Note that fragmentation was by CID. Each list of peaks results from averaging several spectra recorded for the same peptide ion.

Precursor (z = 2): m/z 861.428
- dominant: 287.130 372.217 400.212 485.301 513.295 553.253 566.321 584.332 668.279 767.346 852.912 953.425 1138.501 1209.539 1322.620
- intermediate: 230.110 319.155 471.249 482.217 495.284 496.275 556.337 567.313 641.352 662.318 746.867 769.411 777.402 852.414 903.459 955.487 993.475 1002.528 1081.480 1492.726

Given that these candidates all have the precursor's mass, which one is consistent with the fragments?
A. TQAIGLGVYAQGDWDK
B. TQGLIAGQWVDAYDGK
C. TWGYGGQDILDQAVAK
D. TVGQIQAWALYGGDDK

TQGLIAGQWVDAYDGK, labeled B.

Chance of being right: 0.99
Peak labels: 230.110 = b2 | 287.130 = b3 | 319.155 = y3 | 372.217 = a4 | 400.212 = b4 | 482.217 = y4 | 485.301 = a5 | 495.284 = b5-H2O | 496.275 = b5-NH3 | 513.295 = b5 | 553.253 = y5 | 556.337 = a6 | 566.321 = b6-H2O | 567.313 = b6-NH3 | 584.332 = b6 | 641.352 = b7 | 668.279 = y6 | 746.867 = y14++ | 767.346 = y7 | 769.411 = b8 | 852.414 = precursor-H2O++ | 852.912 = precursor-NH3++ | 953.425 = y8 | 955.487 = b9 | 1081.480 = y9 | 1138.501 = y10 | 1209.539 = y11 | 1322.620 = y12 | 1492.726 = y14